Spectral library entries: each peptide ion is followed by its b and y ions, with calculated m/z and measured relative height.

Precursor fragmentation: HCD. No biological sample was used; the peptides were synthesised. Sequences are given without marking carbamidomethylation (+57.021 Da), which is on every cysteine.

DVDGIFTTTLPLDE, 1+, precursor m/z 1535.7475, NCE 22
473.224 43 y4
500.235 9 b5
586.308 24 y5
647.304 11 b6
687.356 7 y6
748.351 17 b7
788.404 13 y7
849.399 22 b8
889.451 17 y8
950.447 33 b9
1036.520 20 y9
1063.531 100 b10
1160.583 4 b11
1273.667 4 b12
1388.694 4 b13

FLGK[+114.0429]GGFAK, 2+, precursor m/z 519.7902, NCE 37
147.113 54 y1
218.150 16 y2
261.160 21 b2
361.203 7 y6²⁺
365.218 9 y3
422.240 12 y4
446.256 7 y8²⁺
479.261 52 y5
674.362 6 b6
721.399 29 y6
778.421 100 y7
891.505 23 y8

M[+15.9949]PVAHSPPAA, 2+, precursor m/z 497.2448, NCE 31
161.092 10 y2
245.095 8 b2
258.145 38 y3
320.150 12 b6²⁺
344.164 7 b3
355.198 100 y4
368.676 25 b7²⁺
417.202 16 b8²⁺
442.230 6 y5
452.721 11 b9²⁺
552.260 12 b5
639.292 25 b6
846.447 9 y9

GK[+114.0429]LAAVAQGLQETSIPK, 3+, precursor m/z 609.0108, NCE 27
147.113 6 y1
244.166 100 y2
300.167 8 b2
327.700 5 b6²⁺
357.250 7 y3
363.219 14 b7²⁺
401.719 8 y7²⁺
413.251 12 b3
427.248 5 b8²⁺
444.282 9 y4
455.759 10 b9²⁺
458.261 6 y8²⁺
484.288 11 b4
486.772 2 y9²⁺
512.301 4 b10²⁺
545.329 17 y5
550.801 10 y10²⁺
555.325 29 b5
586.320 6 y11²⁺
640.852 3 b12²⁺
654.393 72 b6
674.372 43 y6
725.430 35 b7
734.891 3 b14²⁺
791.433 5 b15²⁺
802.430 73 y7
853.489 14 b8
910.510 41 b9
915.515 14 y8
972.536 65 y9
1023.595 11 b10
1100.595 14 y10
1151.653 2 b11
1171.632 5 y11